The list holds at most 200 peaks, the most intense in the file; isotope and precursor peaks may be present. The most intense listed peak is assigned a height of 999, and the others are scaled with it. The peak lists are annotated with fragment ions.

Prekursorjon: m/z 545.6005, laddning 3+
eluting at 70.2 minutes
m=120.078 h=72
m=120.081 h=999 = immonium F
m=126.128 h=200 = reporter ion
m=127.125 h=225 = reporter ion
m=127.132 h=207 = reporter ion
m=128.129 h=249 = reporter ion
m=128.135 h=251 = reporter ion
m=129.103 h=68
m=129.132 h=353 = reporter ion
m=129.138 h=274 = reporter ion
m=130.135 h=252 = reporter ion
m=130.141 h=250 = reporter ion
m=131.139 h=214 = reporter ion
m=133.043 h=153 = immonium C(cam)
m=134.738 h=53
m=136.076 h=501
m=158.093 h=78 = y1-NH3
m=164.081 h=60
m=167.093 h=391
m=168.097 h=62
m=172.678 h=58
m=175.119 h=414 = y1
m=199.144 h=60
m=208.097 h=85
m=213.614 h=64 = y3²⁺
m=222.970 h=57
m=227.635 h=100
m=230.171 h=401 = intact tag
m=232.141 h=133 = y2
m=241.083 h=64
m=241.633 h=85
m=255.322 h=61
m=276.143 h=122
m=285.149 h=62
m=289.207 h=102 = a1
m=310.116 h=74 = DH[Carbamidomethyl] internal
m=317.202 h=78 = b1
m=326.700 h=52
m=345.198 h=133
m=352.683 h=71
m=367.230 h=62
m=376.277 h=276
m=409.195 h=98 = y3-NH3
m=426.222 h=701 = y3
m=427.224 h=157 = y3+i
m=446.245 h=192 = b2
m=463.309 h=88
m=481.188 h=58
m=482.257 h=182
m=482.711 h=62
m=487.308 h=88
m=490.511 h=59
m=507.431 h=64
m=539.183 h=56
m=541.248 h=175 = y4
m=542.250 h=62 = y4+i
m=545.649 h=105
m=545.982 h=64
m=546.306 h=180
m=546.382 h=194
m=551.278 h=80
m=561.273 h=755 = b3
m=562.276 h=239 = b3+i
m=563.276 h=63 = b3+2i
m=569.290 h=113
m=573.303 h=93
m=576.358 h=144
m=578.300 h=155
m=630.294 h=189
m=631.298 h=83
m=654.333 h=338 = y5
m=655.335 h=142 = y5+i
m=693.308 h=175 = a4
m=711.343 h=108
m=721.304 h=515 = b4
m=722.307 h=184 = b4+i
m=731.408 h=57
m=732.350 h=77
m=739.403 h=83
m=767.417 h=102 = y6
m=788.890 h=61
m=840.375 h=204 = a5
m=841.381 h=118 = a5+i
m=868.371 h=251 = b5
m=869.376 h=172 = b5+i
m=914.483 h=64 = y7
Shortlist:
- [TMT6plex]-SEDC[Carbamidomethyl]FILDH[Carbamidomethyl]GR (confidence 90%)
Chemical formula: C66[13C]4H108N19[15N]O23S; Backbone bonds with an ion: 10 of 10; Neutral mass: 1633.780 Da

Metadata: Biological source: Mus musculus. Sample conditions: material: spinal cord, Triton X-100 insoluble fraction; extract: 0.5% Triton X-100 insoluble fraction. Enzyme used for proteolysis: trypsin. The instrument used was Orbitrap Fusion Lumos.